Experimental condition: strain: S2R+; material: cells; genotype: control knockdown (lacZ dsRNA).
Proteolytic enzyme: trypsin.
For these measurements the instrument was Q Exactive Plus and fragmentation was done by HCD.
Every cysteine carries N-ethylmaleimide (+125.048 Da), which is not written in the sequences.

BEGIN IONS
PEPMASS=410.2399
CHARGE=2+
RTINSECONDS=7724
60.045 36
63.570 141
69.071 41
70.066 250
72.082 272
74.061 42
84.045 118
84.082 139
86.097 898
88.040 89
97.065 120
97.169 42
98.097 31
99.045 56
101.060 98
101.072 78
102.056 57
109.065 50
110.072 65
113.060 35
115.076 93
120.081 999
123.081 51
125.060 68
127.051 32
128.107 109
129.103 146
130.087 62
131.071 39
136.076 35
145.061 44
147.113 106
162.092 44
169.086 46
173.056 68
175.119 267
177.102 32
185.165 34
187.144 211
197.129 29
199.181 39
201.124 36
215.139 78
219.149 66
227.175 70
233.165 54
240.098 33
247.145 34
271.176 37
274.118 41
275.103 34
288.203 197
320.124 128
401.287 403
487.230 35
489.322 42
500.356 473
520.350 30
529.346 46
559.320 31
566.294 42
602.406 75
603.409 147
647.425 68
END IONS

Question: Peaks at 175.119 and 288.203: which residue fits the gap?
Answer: A residue mass of 113.084, that of leucine or isoleucine (L/I), matches the observed gap of 113.084.

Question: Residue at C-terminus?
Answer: It is arginine (R).

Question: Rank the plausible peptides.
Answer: DGFVILR (98%)

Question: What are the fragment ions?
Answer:
72.08,imm. V
86.10,imm. L/I
88.04,a1
120.08,imm. F
145.06,a2
173.06,b2
175.12,y1
199.18,int IL-CO
219.15,int FV-CO
227.18,int IL
247.15,int FV
271.18,y2-NH3
288.20,y2
320.12,b3
401.29,y3
500.36,y4
647.43,y5

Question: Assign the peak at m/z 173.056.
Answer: That's b2 at m/z 173.056, in other words the first 2 residues (DG), charge 1+.